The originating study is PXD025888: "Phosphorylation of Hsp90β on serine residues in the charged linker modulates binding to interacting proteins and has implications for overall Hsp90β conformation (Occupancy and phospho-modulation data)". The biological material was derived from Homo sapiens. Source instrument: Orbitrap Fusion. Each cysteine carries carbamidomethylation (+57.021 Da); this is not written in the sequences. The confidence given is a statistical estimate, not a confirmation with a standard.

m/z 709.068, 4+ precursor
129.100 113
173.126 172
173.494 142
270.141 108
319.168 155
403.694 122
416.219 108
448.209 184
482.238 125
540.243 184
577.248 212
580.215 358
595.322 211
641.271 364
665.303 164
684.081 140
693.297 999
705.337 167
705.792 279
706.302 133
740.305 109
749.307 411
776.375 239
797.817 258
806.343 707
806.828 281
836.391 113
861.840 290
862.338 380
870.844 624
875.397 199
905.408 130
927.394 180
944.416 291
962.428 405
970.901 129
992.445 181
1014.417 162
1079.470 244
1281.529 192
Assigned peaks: 693.30 (b6); 870.84 (y16^2); 749.31 (y14^2); 962.43 (b9-H2O); 862.34 (y16-NH3^2); 641.27 (y12^2); 580.22 (b5); 861.84 (y16-H2O^2); 705.79 (y13^2); 797.82 (y15-NH3^2); 1079.47 (y10); 776.38 (y7); 577.25 (y5); 595.32 (b6-H3PO4); 875.40 (b8-H2O); 1281.53 (y12); 448.21 (y4); 540.24 (y10^2); 992.45 (y9); 927.39 (y17^2); 705.34 (y6); 665.30 (a6); 1014.42 (y19^2); 319.17 (y3); 706.30 (y13^2+i); 905.41 (y8); 970.90 (y18^2); 482.24 (b5-H3PO4); 403.69 (b7^2); 740.31 (y14-H2O^2)
Candidates, best first:
1. RAS(ph)QGLLSSIENSESDSSEAKEEGSR (99%)
Modified residues: phosphorylation on S3; Formula: C108H182N35O52P; Calculated mass: 2832.2411 Da; Taxon: Homo sapiens; Observed mass: 2832.243 Da